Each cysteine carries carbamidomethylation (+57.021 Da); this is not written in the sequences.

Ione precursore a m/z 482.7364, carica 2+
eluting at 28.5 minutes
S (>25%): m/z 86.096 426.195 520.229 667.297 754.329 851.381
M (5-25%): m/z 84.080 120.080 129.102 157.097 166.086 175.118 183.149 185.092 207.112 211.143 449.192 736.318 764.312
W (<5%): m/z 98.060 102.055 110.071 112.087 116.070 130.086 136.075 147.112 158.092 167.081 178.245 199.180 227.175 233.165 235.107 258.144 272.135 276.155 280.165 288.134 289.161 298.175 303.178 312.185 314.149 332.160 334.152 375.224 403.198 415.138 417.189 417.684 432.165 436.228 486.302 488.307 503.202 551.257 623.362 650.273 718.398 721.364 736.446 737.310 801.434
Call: LPSFACNR [low] / IPSFACNR [low]
I/L variants: identical fragment masses.
Observed mass: 963.458 Da
Identified fragments, assuming the first: 754.329 (y6); 426.195 (y7++); 667.297 (y5); 520.229 (y4); 851.381 (y7); 86.096 (immonium L/I); 185.092 (PS internal); 157.097 (PS-CO internal); 183.149 (a2); 449.192 (y3); 211.143 (b2); 120.080 (immonium F); 175.118 (y1); 207.112 (SF-CO internal); 736.318 (y6-H2O); 167.081 (PS-H2O internal); 314.149 (PSF-H2O internal); 737.310 (y6-NH3); 298.175 (b3); 332.160 (PSF internal); 289.161 (y2); 272.135 (y2-NH3); 403.198 (PSFA internal); 417.189 (y7-H2O++); 235.107 (SF internal); 417.684 (y7-NH3++); 432.165 (y3-NH3); 112.087 (immonium R-NH3); 503.202 (y4-NH3); 280.165 (b3-H2O); 158.092 (y1-NH3); 334.152 (y5++); 650.273 (y5-NH3)

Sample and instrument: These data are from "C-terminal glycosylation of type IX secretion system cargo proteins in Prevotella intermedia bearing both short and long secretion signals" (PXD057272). The specimen is from Prevotella intermedia ATCC 25611 = DSM 20706. Conditions of this sample: strain: ATCC 25611; medium: brain-heart infusion and tryptic soy broth with hemin, vitamin K and cysteine; time: 24 h growth. Digest: trypsin. Acquisition instrument: Orbitrap Fusion Lumos.